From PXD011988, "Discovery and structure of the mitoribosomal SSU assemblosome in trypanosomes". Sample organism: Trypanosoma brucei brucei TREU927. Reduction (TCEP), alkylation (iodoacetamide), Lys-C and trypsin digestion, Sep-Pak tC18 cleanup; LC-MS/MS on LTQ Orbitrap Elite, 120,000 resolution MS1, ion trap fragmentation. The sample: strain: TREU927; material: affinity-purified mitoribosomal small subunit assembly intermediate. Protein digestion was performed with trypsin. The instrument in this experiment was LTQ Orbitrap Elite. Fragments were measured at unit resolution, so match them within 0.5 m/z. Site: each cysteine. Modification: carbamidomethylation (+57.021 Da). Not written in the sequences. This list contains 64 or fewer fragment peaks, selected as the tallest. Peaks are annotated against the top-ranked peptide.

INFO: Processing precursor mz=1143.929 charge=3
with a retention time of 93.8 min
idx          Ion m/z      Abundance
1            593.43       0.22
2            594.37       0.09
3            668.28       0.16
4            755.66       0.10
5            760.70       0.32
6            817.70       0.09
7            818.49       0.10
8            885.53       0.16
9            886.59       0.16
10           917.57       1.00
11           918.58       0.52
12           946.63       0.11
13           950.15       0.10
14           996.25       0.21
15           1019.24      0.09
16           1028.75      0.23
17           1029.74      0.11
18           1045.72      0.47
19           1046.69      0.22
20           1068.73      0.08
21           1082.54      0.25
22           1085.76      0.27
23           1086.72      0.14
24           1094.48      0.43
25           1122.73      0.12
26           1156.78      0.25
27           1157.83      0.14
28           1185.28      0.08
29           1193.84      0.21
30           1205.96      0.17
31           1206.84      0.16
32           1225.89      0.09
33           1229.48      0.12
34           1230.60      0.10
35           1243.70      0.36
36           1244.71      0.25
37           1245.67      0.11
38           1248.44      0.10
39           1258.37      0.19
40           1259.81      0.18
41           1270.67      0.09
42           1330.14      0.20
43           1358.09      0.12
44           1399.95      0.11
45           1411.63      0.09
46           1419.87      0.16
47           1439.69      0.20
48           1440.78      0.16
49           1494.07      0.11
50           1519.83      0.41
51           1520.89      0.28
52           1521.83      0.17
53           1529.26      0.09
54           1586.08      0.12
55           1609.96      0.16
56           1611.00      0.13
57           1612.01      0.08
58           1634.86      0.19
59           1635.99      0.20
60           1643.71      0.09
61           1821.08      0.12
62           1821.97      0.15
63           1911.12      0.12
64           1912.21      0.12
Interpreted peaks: 593.43 (y5) | 917.57 (y8 +PQV) | 1259.81 (y11 +DVQ) | 1519.83 (y13 +PY) | 760.70 (y13(2+)) | 1634.86 (y14 +D) | 1821.08 (y15 +W) | 996.25 (y17(2+) +GI) | 1094.48 (y19(2+) +PV) | 1330.14 (y24(2+)) | 885.53 (b8) | 1156.78 (b11 +SLA) | 1243.70 (b12 +S) | 1609.96 (b16) | 1911.12 (b18 +WD) | 1248.44 (b23-H2O(2+)) | 1045.72 (y9 or y18(2+)) | 594.37 (y5 isotope) | 918.58 (y8 isotope) | 1157.83 (b11 isotope) | 1244.71 (b12 isotope) | 1520.89 (y13 isotope) | 1611.00 (b16 isotope) | 1635.99 (y14 isotope) | 1821.97 (y15 isotope) | 1912.21 (b18 isotope)
Peptide candidates:
  HFMVGSLLSLASPVGIWDPYDVQPQVFALDK: fairly high, 90%
Modifications: none; Chemical formula: C161H241N37O44S; Monoisotopic mass: 3428.7479 Da; Explained intensity: 57%; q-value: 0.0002; Source protein: Uncharacterized protein (Tb03.48K5.770, Q582N7); Neutral mass: 3428.765 Da